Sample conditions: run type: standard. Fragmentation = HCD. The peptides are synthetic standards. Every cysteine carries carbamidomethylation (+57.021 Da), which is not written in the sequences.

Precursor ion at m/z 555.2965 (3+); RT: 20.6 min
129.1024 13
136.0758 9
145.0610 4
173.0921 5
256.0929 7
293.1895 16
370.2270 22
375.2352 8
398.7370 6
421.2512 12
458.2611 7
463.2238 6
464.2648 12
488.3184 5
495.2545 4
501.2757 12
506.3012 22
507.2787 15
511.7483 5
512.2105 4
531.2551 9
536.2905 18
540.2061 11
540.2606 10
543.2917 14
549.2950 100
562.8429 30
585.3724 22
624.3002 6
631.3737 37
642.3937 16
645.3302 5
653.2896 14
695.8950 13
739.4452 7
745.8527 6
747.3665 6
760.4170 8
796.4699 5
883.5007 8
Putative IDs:
1) GSEEHLKSGPGPIVTR (0.99)
Mods: none | Chemical formula: C71H118N22O24 | Matched intensity: 82% | Neutral mass: 1662.868 Da
Peak assignments:
m/z 549.2950: parent-H2O+++
m/z 631.3737: y12++
m/z 562.8429: y11++
m/z 506.3012: y10++
m/z 585.3724: y5
m/z 370.2270: y7++
m/z 536.2905: y15+++
m/z 642.3937: y6
m/z 293.1895: y5++
m/z 507.2787: y14+++
m/z 653.2896: b6
m/z 695.8950: y13++
m/z 464.2648: y13+++
m/z 540.2061: b5
m/z 540.2606: b11++
m/z 531.2551: b11-H2O++
m/z 883.5007: y9
m/z 375.2352: y3
m/z 760.4170: y14++
m/z 256.0929: b3-H2O
m/z 739.4452: y7
m/z 463.2238: b9++
m/z 398.7370: y8++
m/z 488.3184: y4
m/z 796.4699: y8
m/z 511.7483: b10++
m/z 645.3302: b13++
m/z 145.0610: b2
m/z 512.2105: a5